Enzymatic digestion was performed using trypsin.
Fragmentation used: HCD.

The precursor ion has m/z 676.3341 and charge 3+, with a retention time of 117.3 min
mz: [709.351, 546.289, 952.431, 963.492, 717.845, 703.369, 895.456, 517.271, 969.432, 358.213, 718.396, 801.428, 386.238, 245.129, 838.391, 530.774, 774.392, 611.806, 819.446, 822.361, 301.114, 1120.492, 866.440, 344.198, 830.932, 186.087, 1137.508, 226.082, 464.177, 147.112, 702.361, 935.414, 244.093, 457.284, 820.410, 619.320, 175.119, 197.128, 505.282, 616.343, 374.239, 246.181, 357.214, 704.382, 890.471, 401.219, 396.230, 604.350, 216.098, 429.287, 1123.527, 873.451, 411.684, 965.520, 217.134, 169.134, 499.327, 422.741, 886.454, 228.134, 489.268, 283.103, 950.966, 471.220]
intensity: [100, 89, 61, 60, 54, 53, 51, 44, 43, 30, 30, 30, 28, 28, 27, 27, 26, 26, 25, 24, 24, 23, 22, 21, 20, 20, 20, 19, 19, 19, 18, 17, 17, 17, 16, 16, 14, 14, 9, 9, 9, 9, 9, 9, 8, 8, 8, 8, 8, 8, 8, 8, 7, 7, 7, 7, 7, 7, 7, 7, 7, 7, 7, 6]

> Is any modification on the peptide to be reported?
No modifications to list.

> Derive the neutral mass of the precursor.
2025.980 Da [(m/z − 1.00728) × 3].

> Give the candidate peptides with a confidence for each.
VPFIFNTAGQNEYGDQVK
Reliability: 99%

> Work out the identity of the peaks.
  147.112 y1
  169.134 a2
  186.087 int GQ
  197.128 b2
  216.098 int NT
  217.134 int PF-CO
  226.082 int NE-H2O
  228.134 int QV
  244.093 int NE
  245.129 int PF
  246.181 y2
  301.114 int GDQ
  344.198 b3
  357.214 y3-NH3
  358.213 int PFI
  374.239 y3
  429.287 a4
  457.284 b4
  464.177 int NEYG
  489.268 y4
  505.282 int PFIF
  546.289 y5
  604.350 b5
  619.320 int PFIFN
  709.351 y6
  718.396 b6
  801.428 b7-H2O
  819.446 b7
  838.391 y7
  873.451 b8-NH3
  890.471 b8
  935.414 y8-NH3
  952.431 y8
  1120.492 y10-NH3
  1137.508 y10

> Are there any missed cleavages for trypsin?
Zero.